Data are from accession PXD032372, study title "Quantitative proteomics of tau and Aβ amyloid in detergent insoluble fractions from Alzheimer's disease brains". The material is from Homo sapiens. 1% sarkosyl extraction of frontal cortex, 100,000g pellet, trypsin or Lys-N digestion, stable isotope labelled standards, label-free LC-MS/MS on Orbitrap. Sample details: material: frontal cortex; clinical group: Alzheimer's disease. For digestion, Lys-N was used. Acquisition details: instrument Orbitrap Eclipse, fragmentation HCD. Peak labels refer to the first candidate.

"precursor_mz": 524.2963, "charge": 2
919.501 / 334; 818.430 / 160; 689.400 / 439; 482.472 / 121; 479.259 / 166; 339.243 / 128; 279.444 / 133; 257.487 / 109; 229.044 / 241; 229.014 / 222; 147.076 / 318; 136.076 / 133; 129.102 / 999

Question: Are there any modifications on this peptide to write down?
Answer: Nope.

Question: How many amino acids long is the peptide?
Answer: Peptide length = 9 residues.

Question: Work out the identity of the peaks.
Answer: 147.08 = y1 +Q | 479.26 = y4 +KGF | 689.40 = y6 +PI | 818.43 = y7 +E | 919.50 = y8 +T

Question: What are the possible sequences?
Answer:
* KTEPIKGFQ	high